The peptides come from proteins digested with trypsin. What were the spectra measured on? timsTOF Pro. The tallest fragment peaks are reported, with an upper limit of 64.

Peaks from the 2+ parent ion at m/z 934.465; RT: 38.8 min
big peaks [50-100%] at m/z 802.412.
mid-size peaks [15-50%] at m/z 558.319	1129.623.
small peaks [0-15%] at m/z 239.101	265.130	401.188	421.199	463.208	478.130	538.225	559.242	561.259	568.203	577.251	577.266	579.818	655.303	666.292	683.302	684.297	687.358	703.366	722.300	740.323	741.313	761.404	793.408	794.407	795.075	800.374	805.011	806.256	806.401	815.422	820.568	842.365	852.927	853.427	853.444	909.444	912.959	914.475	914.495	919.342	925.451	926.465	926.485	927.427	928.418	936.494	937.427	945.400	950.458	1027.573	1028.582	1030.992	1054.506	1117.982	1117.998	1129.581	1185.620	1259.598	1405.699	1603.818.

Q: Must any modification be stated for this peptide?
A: No, nothing to report.

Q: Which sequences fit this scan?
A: YTPTGYGTLVQEGGSPIK
Est. probability: 99%

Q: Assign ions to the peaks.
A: {"463.208": "b4+", "558.319": "y6+", "655.303": "a6+", "683.302": "b6+", "687.358": "y7+", "703.366": "y14++", "722.300": "b7-H2O+", "740.323": "b7+", "793.408": "y16-H2O++", "802.412": "y16++", "815.422": "y8+", "852.927": "y17++", "914.495": "y9+", "925.451": "p-H2O++", "1027.573": "y10+", "1028.582": "y10+ isotope", "1185.620": "y12+", "1405.699": "y14+", "1603.818": "y16+"}

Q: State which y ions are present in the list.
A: y6, y7, y8, y9, y10, y12, y14, y16 and y17.

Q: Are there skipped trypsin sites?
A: No missed cleavages.

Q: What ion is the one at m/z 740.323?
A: m/z 740.323 is b7+: the first 7 residues (YTPTGYG), charge 1+.